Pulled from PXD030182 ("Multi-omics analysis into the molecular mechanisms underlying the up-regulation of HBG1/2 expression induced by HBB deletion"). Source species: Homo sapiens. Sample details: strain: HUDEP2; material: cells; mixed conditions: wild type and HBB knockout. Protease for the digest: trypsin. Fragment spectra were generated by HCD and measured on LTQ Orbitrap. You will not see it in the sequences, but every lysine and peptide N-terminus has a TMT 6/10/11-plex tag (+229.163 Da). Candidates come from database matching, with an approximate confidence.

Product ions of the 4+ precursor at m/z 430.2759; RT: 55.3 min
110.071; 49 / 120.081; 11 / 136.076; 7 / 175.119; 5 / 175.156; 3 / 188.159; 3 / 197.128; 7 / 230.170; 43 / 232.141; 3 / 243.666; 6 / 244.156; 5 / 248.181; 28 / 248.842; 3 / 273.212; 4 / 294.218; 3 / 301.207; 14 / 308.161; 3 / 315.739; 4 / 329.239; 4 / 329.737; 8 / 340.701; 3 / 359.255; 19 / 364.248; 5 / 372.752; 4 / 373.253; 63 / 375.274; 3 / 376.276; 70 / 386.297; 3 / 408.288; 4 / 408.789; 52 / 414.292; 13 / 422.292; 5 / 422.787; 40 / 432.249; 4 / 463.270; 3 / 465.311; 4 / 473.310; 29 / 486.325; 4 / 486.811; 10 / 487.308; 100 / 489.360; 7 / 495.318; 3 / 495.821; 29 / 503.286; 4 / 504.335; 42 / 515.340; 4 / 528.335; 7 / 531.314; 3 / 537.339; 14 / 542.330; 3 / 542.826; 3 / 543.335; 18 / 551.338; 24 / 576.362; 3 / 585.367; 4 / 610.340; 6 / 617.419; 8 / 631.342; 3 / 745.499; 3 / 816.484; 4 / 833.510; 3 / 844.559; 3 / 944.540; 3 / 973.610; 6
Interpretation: KASVEQLQK
P(correct): 99%
Modified residues: only the fixed ones | Molecular formula: C68[13C]12H139N16[15N]3O21 | Calculated monoisotopic mass: 1717.0707 Da | Intensity explained: 51% | Backbone bonds with an ion: 8 of 8 | Precursor neutral mass: 1717.074 Da | Stretches of unproven order: none
Fragment ions:
ion	m/z
cleaved tag	230.170
y_2-NH3²⁺	244.156
b_1²⁺	294.218
b_2²⁺	329.737
b_3-H2O²⁺	364.248
b_3²⁺	373.253
y_1	376.276
b_4²⁺	422.787
y_2-H2O	486.325
b_5²⁺	487.308
y_2	504.335
b_6-H2O²⁺	542.330
b_6-NH3²⁺	542.826
b_6²⁺	551.338
y_3	617.419
b_3	745.499
b_4	844.559
b_5	973.610